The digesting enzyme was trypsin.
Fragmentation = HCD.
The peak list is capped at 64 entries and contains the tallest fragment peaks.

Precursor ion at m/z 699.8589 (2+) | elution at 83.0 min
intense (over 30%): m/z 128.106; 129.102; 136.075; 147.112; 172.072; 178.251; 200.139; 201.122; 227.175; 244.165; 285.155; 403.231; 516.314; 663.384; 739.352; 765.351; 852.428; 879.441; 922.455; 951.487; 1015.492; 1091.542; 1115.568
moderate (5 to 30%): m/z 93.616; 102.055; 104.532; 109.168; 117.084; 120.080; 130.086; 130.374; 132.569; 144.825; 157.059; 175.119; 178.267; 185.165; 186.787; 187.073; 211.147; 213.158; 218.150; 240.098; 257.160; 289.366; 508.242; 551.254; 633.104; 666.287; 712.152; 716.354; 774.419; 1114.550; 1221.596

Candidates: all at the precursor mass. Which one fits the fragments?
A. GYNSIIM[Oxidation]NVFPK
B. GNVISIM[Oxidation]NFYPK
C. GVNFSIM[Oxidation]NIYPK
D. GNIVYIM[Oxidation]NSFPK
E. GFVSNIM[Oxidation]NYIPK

Choose D, GNIVYIM[Oxidation]NSFPK.

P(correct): 99%
What each peak is:
120.080	imm. F
129.102	y1-H2O
130.086	y1-NH3
136.075	imm. Y
147.112	y1
172.072	b2
244.165	y2
257.160	a3
285.155	b3
508.242	y8^2+
739.352	y6
852.428	y7
951.487	y8-CH4SO
1015.492	y8
1091.542	b10-CH4SO
1114.550	y9